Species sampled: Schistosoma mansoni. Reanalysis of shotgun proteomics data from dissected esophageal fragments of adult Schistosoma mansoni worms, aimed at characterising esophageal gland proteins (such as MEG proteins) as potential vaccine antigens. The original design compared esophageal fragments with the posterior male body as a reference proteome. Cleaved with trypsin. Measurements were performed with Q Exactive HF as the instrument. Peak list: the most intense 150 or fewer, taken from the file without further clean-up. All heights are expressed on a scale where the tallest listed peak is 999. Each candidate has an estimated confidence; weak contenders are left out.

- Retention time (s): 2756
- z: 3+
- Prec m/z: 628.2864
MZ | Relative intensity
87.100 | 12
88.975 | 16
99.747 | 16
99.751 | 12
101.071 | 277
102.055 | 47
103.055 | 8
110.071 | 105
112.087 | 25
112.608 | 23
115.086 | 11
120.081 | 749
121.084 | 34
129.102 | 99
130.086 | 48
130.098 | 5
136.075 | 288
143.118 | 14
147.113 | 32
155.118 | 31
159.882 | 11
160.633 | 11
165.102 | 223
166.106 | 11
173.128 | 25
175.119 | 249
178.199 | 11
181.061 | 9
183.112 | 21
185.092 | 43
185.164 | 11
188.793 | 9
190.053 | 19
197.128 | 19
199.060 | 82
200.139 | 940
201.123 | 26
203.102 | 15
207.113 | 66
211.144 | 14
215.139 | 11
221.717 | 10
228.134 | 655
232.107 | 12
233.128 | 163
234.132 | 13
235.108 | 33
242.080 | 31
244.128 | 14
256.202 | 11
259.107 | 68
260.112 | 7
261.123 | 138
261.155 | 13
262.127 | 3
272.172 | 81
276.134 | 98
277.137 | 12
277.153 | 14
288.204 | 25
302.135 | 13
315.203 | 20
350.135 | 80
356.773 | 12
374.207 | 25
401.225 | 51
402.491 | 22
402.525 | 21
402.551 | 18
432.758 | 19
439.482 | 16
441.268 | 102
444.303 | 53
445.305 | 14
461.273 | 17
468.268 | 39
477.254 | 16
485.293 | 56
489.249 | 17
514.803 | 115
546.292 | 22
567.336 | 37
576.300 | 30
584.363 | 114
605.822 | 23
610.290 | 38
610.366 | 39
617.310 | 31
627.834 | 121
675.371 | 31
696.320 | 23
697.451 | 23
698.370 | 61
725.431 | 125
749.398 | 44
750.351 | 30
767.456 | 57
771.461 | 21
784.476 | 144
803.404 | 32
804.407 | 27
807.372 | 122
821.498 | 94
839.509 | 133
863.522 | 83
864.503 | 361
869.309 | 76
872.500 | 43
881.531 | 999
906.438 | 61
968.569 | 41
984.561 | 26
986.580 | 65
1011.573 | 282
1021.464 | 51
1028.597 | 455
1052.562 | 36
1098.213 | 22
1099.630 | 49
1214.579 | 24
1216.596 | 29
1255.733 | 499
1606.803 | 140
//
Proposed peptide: [+42.0106]-M[+15.9949]NDHPSEPLEVDSLNK (90%)
Mods: acetylation on the N-terminus and oxidation on M1; Chemical formula: C78H123N21O31S; Mass error: -2.2 ppm; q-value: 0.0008; Protein's organism: Schistosoma mansoni; Precursor neutral mass: 1881.837 Da
Ions assigned: 102.055 is imm E, 110.071 is imm H, 129.102 is y1-H2O, 130.086 is y1-NH3, 147.113 is y1, 190.053 is b1, 244.128 is y2-NH3, 261.155 is y2, 461.273 is y4, 576.300 is y5, 675.371 is y6, 869.309 is b7